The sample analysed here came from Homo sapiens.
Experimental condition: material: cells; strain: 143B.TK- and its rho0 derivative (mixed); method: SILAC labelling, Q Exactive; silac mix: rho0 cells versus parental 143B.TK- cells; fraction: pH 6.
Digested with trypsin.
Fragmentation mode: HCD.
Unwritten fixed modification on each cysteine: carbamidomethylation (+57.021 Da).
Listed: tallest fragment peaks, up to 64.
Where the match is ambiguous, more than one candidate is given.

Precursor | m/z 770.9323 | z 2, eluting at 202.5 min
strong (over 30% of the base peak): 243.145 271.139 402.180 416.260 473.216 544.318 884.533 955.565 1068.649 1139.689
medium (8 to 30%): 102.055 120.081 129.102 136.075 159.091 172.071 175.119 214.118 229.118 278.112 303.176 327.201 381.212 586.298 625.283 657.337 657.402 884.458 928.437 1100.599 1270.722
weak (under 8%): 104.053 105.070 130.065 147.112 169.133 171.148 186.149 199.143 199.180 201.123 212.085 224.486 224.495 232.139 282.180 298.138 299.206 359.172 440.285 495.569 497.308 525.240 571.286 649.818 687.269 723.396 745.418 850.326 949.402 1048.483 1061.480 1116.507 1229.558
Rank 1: (+43.01)-AGVMALANLLQIQR (prob. 99%)
Mods: carbamylation on the N-terminus
Molecular formula: C66H117N21O19S
Precursor mass error: -3.6 ppm
Cleavages seen: 11 of 13
Source protein: RNA transcription, translation and transport factor protein (RTRAF, Q9Y224)
Residues: 132-145
Protein's organism: Homo sapiens
Neutral mass: 1539.850 Da
Interpreted peaks: 104.053: immonium M; 172.071: b2; 175.119: y1; 243.145: a3; 271.139: b3; 303.176: y2; 359.172: int(GVMA); 402.180: b4; 416.260: y3; 473.216: b5; 544.318: y4; 586.298: b6; 657.337: b7; 657.402: y5; 884.458: b9; 884.533: y7; 955.565: y8; 1068.649: y9; 1139.689: y10; 1270.722: y11